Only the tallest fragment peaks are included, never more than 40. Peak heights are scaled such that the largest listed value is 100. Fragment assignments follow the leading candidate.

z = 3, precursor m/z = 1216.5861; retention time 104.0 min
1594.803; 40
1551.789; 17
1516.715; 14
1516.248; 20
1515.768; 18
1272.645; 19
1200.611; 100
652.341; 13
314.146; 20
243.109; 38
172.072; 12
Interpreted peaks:
mz,ion
172.07,b2
243.11,b3
314.15,b4
652.34,y5
1200.61,y10
Possible sequences:
1. GNAAFSAGNFTDAINHFTEAINLAPTNHVLYSNR: about even
Neutral mass: 3646.736 Da

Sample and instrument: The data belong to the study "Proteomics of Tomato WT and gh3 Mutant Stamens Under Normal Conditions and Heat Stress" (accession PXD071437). Derived from Solanum lycopersicum. Conditions of this sample: strain: Micro-Tom; material: stamens from 10 mm floral buds. The protease used was trypsin. MS/MS acquired on Q Exactive.